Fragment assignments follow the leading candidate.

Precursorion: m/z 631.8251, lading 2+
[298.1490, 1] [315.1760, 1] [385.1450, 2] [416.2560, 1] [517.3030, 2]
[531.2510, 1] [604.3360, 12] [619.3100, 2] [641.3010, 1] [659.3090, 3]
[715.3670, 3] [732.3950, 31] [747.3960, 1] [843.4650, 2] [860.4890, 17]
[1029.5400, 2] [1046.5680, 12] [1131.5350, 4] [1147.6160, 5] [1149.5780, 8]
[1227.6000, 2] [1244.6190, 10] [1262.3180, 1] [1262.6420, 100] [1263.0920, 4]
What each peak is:
416.26,y3+
517.30,y4+
604.34,y5+
732.40,y6+
860.49,y7+
1046.57,y8+
1147.62,y9+
531.25,b4+
659.31,b5+
1131.54,b9+
715.37,y6-NH3+
843.47,y7-NH3+
1029.54,y8-NH3+
385.15,b3-H2O+
641.30,b5-H2O+
1262.64,parent+
315.18,internal-WK
Putative peptide: DTWKQSTQRL - firm
Formula: C54H87N17O18; Monoisotopic mass: 1261.6415 Da; Backbone bonds with an ion: 8 of 9; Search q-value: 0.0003; Source protein: Insulin-like growth factor 2 (IGF2, P01344); Residues the ladder does not order: Q8-R9

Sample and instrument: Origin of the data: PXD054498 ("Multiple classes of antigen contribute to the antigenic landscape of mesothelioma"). Derived from Homo sapiens. Sample conditions: material: pleural effusion cells; clinical group: epithelioid malignant pleural mesothelioma; extract: HLA class I peptides (W6/32 immunoprecipitation). Keep in mind that nobody digested this sample with a protease before measuring it. Instrument of acquisition: Bruker Daltonics timsTOF series.